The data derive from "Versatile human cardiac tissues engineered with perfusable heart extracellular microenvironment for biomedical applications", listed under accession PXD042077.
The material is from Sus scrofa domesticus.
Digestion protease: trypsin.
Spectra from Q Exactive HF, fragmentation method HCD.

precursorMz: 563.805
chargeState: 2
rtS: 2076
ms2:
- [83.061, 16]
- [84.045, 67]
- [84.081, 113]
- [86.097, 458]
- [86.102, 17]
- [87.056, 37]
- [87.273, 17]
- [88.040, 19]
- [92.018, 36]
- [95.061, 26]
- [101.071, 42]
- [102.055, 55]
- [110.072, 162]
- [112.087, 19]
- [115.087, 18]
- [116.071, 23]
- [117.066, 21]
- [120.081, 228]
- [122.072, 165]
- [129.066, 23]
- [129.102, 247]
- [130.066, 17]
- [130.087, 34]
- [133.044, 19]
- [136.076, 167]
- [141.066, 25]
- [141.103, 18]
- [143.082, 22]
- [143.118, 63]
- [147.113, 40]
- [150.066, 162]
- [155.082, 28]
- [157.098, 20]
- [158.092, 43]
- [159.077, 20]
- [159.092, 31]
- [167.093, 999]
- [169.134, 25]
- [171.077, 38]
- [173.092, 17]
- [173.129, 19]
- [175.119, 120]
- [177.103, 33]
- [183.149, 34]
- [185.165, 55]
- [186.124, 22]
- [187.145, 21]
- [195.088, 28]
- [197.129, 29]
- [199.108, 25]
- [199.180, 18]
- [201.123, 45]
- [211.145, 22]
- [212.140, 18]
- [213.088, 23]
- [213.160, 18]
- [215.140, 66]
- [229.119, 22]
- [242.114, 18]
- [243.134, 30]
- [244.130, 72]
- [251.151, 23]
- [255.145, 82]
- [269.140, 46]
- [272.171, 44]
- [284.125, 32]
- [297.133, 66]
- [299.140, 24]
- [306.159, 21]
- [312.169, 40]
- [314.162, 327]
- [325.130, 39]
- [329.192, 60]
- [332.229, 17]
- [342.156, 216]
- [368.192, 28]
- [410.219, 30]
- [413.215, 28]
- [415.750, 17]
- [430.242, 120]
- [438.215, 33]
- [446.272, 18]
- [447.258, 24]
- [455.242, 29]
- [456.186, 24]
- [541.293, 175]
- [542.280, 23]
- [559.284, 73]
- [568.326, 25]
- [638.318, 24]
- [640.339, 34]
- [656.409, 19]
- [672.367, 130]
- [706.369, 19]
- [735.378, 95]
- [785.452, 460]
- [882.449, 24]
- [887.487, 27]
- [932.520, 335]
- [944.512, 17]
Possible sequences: {"(cam)-HFLIETGPR": "more likely than not, 75%", "H(cam)FLIETGPR": "less likely, 15%"}
Too few site-determining ions to place the modification firmly.
Annotation (best match): y1 (175.119), y2 (272.171), y3 (329.192), y4 (430.242), y5 (559.284), y6 (672.367), y7 (785.452), y8 (932.520), b1 (195.088), b2 (342.156), b3 (455.242), b4 (568.326), y1-NH3 (158.092), y2-NH3 (255.145), y3-NH3 (312.169), y4-NH3 (413.215), a1 (167.093), a2 (314.162), TG-H2O internal (141.066), GP internal (155.082), TG internal (159.077), IE-CO internal (215.140), IE internal (243.134), immonium E-H2O (84.045), immonium L/I (86.097), immonium E (102.055), immonium H (110.072), immonium R-NH3 (112.087), immonium F (120.081)